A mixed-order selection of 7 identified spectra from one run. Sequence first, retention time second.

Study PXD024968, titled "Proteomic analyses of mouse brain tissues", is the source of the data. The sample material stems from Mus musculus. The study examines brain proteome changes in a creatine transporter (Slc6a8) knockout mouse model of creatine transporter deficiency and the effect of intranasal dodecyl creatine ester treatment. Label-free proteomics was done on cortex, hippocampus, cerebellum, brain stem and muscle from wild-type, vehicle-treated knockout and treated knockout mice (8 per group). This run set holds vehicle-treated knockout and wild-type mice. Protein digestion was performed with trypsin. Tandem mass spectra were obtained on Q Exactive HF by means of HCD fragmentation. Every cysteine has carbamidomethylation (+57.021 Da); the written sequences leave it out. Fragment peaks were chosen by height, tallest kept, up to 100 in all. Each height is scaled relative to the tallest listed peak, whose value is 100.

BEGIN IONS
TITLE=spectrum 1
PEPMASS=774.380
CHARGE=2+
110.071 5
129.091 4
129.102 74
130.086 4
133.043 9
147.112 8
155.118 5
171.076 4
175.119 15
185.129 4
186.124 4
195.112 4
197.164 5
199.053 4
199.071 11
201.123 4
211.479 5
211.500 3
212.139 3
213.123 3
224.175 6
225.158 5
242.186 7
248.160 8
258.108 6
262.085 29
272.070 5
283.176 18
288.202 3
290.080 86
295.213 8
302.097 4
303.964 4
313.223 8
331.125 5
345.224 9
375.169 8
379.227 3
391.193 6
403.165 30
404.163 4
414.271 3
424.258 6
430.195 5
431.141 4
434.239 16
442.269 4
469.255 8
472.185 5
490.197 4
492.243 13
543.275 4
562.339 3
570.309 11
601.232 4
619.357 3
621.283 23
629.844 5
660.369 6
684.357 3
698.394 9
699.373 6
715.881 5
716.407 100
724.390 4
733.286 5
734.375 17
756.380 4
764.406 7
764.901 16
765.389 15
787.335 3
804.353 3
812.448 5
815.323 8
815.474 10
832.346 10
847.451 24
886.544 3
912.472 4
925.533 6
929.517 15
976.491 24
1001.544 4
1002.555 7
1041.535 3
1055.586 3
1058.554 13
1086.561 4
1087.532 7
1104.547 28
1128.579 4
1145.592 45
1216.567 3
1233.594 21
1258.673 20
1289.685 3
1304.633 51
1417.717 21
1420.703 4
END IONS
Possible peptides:
- CEISENVPGKWTK, probability 99%
Fragment matches: 129.102 y1-H2O, 130.086 y1-NH3, 133.043 a1, 147.112 y1, 186.124 int GK, 201.123 int IS, 248.160 y2, 262.085 a2, 272.070 b2-H2O, 283.176 int PGK, 290.080 b2, 331.125 int SEN, 375.169 a3, 403.165 b3, 430.195 int SENV, 434.239 y3, 469.255 int PGKW, 472.185 b4-H2O, 490.197 b4, 562.339 y4, 601.232 b5-H2O, 619.357 y5, 629.844 y11++, 698.394 y6-H2O, 699.373 y6-NH3, 716.407 y6, 733.286 b6, 804.353 a7, 815.323 b7-NH3, 815.474 y7, 832.346 b7, 929.517 y8, 1041.535 y9-NH3, 1058.554 y9, 1128.579 y10-NH3, 1145.592 y10, 1258.673 y11
Apparently also in the isolation window: KLAEQELIETSER/2 at m/z 773.41, with 175.119 y1, 242.186 b2, 313.223 b3, 391.193 y3, 492.243 y4, 621.283 y5, 812.448 b7, 847.451 y7, 925.533 b8, 976.491 y8, 1104.547 y9, 1233.594 y10, 1304.633 y11, 1417.717 y12
tR = 35.2 min

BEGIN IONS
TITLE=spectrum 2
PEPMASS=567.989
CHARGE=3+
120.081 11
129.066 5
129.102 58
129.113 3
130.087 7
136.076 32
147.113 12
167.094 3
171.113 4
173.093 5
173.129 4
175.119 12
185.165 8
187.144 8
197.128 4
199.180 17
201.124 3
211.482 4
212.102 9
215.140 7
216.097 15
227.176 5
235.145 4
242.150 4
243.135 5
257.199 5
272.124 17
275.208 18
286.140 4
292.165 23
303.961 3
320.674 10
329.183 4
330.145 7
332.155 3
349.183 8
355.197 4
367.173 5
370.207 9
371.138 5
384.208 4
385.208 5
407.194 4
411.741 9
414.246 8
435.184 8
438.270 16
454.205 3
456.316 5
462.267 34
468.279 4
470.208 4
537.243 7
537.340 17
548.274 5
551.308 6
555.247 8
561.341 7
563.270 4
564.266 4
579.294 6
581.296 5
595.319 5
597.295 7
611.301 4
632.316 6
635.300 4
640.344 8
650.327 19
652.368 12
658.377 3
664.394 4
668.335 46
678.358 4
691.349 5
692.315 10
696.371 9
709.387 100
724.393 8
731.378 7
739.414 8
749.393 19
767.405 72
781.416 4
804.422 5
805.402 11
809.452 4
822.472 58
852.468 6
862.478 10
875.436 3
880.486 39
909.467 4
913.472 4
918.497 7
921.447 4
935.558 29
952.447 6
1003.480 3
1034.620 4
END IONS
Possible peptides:
- ATGHSTLVLIGDVYKK, probability 99%
Fragment matches: 129.102 y1-H2O, 130.087 y1-NH3, 136.076 Y immonium, 147.113 y1, 171.113 int IG, 173.093 b2, 187.144 int TL-CO, 197.128 int TL-H2O, 199.180 int LI-CO, 212.102 b3-H2O, 215.140 int TL, 227.176 int LI, 257.199 y2-H2O, 272.124 int GDV, 275.208 y2, 286.140 int IGD, 292.165 int YK, 355.197 y6++, 367.173 b4, 384.208 b8++, 385.208 int IGDV, 411.741 y7++, 435.184 int GDVY, 438.270 y3, 454.205 b5, 468.279 y8++, 537.243 b6-H2O, 537.340 y4, 555.247 b6, 640.344 a7, 650.327 b7-H2O, 652.368 y5, 668.335 b7, 709.387 y6, 739.414 a8, 749.393 b8-H2O, 767.405 b8, 822.472 y7, 862.478 b9-H2O, 880.486 b9, 935.558 y8, 1034.620 y9
tR = 41.3 min

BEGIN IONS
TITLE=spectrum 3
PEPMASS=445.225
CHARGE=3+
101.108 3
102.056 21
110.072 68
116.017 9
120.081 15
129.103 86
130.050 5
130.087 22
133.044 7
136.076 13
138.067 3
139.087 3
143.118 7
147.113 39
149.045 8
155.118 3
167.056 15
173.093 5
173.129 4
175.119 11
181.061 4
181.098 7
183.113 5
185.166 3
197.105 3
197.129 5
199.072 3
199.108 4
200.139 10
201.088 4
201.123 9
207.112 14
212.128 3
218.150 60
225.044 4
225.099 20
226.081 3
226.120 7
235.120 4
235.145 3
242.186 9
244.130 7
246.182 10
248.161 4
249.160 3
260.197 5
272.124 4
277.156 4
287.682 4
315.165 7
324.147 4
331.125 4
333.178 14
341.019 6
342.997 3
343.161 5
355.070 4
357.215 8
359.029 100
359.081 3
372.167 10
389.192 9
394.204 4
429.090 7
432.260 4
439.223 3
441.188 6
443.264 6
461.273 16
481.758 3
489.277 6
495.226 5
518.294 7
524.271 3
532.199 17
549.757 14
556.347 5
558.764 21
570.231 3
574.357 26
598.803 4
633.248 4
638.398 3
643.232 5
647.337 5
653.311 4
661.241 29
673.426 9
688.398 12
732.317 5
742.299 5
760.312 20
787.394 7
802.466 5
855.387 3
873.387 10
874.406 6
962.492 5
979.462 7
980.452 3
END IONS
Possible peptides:
- HSFCEVLKDAK, probability 99%
Fragment matches: 101.108 K immonium, 102.056 E immonium, 110.072 H immonium, 120.081 F immonium, 129.103 y1-H2O, 130.087 y1-NH3, 133.044 C(cam) immonium, 147.113 y1, 197.105 a2, 200.139 y2-H2O, 201.123 y2-NH3, 218.150 y2, 225.099 b2, 242.186 int LK, 244.130 int KD, 287.682 y5++, 315.165 y3-H2O, 331.125 b5++, 333.178 y3, 357.215 int LKD, 372.167 b3, 439.223 p-H2O+++, 443.264 y4-H2O, 461.273 y4, 481.758 y8++, 532.199 b4, 549.757 b9-H2O++, 556.347 y5-H2O, 558.764 b9++, 574.357 y5, 598.803 y10++, 633.248 a5, 643.232 b5-H2O, 661.241 b5, 673.426 y6, 732.317 a6, 742.299 b6-H2O, 760.312 b6, 802.466 y7, 855.387 b7-H2O, 873.387 b7, 962.492 y8
tR = 29.1 min

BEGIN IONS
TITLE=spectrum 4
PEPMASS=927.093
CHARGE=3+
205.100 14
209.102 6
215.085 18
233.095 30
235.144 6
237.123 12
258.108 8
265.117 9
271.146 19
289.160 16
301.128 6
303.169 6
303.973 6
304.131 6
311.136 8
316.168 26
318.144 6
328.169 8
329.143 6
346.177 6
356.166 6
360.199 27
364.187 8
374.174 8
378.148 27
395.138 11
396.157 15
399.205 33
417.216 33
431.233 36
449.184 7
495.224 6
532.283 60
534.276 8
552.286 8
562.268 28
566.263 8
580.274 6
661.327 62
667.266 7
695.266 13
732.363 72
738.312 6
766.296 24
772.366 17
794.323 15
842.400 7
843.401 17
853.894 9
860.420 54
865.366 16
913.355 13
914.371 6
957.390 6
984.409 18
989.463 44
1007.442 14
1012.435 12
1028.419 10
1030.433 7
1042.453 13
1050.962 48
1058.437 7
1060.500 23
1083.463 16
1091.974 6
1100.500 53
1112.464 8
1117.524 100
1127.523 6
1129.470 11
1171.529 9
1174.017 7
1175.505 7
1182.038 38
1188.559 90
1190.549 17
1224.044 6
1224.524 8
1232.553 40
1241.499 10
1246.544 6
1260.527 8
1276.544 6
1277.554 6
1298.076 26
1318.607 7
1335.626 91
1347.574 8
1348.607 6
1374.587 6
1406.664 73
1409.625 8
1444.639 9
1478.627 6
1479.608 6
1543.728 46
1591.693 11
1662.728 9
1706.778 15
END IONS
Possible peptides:
- AIMTYVSCFYHAFAGAEQAETAANR, probability 99%
Fragment matches: 205.100 int MT-CO, 209.102 int HA, 215.085 int MT-H2O, 233.095 int MT, 237.123 int TY-CO, 258.108 int EQ, 265.117 int TY, 289.160 y2, 301.128 int YH, 311.136 int AEQ-H2O, 316.168 b3, 328.169 int IMT-H2O, 329.143 int AEQ, 346.177 int IMT, 360.199 y3, 364.187 int TYV, 378.148 int MTY-H2O, 395.138 int SCF, 396.157 int MTY, 399.205 b4-H2O, 417.216 b4, 431.233 y4, 495.224 int MTYV, 532.283 y5, 552.286 a5, 562.268 b5-H2O, 580.274 b5, 661.327 y6, 732.363 y7, 772.366 y15++, 842.400 y8-H2O, 843.401 y8-NH3, 853.894 y16++, 860.420 y8, 989.463 y9, 1007.442 y18++, 1042.453 y19-NH3++, 1050.962 y19++, 1060.500 y10, 1091.974 y20-NH3++, 1100.500 y20++, 1117.524 y11, 1171.529 y12-NH3, 1182.038 y21++, 1188.559 y12, 1224.044 y22-NH3++, 1232.553 y22++, 1298.076 y23++, 1318.607 y13-NH3, 1335.626 y13, 1406.664 y14, 1444.639 b12, 1543.728 y15, 1591.693 b13, 1662.728 b14, 1706.778 y16
tR = 80.5 min

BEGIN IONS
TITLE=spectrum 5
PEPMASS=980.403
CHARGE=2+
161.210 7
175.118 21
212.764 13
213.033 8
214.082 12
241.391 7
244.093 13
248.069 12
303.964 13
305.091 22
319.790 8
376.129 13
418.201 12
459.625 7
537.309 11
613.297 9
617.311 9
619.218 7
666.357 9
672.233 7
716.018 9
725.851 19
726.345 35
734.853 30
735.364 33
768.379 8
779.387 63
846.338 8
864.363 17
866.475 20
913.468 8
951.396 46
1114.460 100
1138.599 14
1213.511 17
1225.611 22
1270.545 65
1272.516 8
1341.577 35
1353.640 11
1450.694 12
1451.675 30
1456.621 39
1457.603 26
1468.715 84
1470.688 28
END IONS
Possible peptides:
- SCGAQDAGVYSCSAQNER, probability 99%
Fragment matches: 175.118 y1, 244.093 int QD, 248.069 b2, 305.091 b3, 376.129 b4, 418.201 y3, 617.311 y5, 619.218 b6, 672.233 b7-H2O, 846.338 b9, 864.363 y7, 951.396 y8, 1114.460 y9, 1213.511 y10, 1270.545 y11, 1341.577 y12, 1456.621 y13
tR = 25.0 min

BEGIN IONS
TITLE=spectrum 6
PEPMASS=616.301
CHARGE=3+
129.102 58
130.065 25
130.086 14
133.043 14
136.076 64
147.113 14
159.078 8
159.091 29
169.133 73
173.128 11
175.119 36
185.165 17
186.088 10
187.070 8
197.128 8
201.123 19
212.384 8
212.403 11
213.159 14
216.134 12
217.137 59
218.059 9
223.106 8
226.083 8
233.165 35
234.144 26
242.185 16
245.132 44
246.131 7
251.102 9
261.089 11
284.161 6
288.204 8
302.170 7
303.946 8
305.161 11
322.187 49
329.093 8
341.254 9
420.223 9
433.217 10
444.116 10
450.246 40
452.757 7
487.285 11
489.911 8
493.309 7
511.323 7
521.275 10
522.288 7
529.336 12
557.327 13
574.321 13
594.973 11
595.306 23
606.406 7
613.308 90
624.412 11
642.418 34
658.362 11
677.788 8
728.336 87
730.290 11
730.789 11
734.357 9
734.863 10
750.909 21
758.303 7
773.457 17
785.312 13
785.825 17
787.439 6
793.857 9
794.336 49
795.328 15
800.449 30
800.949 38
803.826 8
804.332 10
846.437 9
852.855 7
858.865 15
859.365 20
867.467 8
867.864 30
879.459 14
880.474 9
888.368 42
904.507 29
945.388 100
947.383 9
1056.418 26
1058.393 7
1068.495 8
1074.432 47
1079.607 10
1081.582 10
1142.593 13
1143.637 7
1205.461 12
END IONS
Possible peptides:
- LKVTSLMEGCDYQFR, probability 99%
Fragment matches: 133.043 C(cam) immonium, 136.076 Y immonium, 175.119 y1, 242.185 b2, 284.161 int TSL-H2O, 302.170 int TSL, 305.161 y2-NH3, 322.187 y2, 341.254 b3, 433.217 y3-NH3, 450.246 y3, 511.323 b5-H2O, 529.336 b5, 613.308 y4, 624.412 b6-H2O, 642.418 b6, 728.336 y5, 773.457 b7, 888.368 y6, 945.388 y7, 1056.418 y8-H2O, 1074.432 y8, 1205.461 y9
tR = 57.3 min

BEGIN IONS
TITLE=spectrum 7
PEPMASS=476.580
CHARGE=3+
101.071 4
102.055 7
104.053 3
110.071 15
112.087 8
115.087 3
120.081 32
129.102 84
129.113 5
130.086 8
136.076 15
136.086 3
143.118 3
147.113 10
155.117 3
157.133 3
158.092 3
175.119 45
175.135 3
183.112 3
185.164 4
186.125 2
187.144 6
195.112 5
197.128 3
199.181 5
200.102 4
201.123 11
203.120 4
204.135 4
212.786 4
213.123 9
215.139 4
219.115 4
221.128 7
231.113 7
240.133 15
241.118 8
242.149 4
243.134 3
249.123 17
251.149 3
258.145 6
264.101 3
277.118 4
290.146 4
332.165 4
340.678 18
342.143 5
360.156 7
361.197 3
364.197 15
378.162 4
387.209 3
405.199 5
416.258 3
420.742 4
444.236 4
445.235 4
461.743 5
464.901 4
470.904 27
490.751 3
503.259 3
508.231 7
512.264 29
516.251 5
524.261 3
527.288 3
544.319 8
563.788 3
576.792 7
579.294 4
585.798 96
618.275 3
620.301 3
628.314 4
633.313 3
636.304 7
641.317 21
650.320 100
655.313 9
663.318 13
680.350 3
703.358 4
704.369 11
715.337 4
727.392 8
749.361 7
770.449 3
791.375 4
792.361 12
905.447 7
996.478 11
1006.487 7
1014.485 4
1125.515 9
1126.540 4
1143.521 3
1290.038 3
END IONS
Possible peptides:
- KEFTLEFSRDR, probability 99%
Fragment matches: 102.055 E immonium, 112.087 R-NH3 immonium, 120.081 F immonium, 129.113 R immonium, 158.092 y1-NH3, 175.119 y1, 187.144 int TL-CO, 197.128 int TL-H2O, 215.139 int TL, 221.128 int FT-CO, 231.113 int FT-H2O, 240.133 b2-H2O, 241.118 b2-NH3, 243.134 int LE, 249.123 int FT, 258.145 b2, 277.118 int EF, 290.146 y2, 332.165 y5-NH3++, 340.678 y5++, 405.199 y6++, 461.743 y7++, 470.904 p-NH3+++, 503.259 y8-H2O++, 512.264 y8++, 516.251 y4-NH3, 576.792 y9-H2O++, 585.798 y9++, 641.317 y10-H2O++, 650.320 y10++, 663.318 y5-NH3, 680.350 y5, 791.375 y6-H2O, 792.361 y6-NH3, 905.447 y7-NH3, 1006.487 y8-NH3
tR = 34.2 min